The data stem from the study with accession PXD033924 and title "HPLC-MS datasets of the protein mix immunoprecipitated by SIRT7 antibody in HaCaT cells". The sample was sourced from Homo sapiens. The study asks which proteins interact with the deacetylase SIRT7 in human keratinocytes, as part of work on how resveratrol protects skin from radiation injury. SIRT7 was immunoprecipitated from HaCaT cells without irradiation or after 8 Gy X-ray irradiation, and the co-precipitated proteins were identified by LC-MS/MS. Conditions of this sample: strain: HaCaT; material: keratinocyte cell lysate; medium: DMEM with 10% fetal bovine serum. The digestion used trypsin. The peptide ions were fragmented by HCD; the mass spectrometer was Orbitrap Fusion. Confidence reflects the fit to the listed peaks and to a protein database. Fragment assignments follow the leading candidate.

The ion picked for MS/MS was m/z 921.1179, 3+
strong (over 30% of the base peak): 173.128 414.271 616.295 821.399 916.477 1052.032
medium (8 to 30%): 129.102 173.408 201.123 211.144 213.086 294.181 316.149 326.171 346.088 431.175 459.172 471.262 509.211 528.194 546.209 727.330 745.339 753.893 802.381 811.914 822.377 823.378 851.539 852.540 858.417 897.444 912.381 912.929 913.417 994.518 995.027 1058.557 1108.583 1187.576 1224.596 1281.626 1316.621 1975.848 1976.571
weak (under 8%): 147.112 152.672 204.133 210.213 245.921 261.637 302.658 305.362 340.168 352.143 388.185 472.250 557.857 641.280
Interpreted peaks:
916.477  y16 2+
173.128  a2
1052.032  y19 2+
995.027  y18 2+ 13C
201.123  b2
994.518  y18 2+
528.194  b5-H2O
326.171  internal-PLD
346.088  internal-DDD
912.381  b9-H2O
546.209  b5
129.102  y1-H2O
316.149  b3
294.181  y2
1108.583  y20 2+
431.175  b4
459.172  internal-LDDD
753.893  y13 2+
147.112  y1
641.280  b6-H2O
204.133  y3 2+
Assignment: SLDDDLDGVPLDATEDSKKNEPIFK (90%)
Modified residues: none | Molecular formula: C119H189N29O46 | Monoisotopic mass: 2760.3341 Da | Precursor mass error: -0.8 ppm | Share of listed intensity explained: 43% | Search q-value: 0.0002 | Precursor neutral mass: 2760.332 Da